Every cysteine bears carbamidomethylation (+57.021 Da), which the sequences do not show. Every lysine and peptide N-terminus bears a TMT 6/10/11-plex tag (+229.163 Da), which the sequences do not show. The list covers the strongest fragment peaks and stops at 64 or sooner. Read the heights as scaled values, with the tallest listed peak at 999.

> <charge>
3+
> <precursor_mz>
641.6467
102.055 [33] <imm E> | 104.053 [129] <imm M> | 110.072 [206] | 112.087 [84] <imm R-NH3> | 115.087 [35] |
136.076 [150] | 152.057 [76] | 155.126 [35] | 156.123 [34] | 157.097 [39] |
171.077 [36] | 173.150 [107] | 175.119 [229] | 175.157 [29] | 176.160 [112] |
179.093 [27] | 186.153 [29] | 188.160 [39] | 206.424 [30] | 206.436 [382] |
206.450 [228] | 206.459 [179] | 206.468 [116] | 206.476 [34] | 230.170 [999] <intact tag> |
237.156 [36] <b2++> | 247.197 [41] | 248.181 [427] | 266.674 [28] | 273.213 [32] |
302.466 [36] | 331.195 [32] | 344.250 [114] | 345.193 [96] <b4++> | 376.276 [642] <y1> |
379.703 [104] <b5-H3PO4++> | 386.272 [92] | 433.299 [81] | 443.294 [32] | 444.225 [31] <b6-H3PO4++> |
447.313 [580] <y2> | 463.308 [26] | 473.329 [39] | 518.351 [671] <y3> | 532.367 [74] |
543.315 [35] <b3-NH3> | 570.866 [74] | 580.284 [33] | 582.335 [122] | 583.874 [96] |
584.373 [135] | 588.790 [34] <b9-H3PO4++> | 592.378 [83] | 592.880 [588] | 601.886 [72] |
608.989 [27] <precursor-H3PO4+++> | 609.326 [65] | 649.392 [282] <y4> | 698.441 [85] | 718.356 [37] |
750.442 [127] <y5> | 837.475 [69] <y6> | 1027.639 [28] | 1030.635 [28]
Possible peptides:
- SRSES(ph)ETSTMAAK, probability 95%
Chemical formula: C69[13C]8H134N19[15N]2O31PS
Precursor mass error: -2.0 ppm
Backbone bonds with an ion: 8 of 12
Protein match: Protein ARK2N (ARK2N, Q96B23)
Position in protein: 143-155
Taxon: Homo sapiens
Measured neutral mass: 1921.918 Da
Stretches of unproven order: S1-R2, S3-E4, S5-T7

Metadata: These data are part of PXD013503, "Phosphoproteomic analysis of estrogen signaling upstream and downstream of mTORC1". The sample is from Homo sapiens. Sample conditions: strain: MCF-7; material: cells; mixed conditions: estrogen; estrogen plus rapamycin. Tandem mass spectra were obtained on Q Exactive.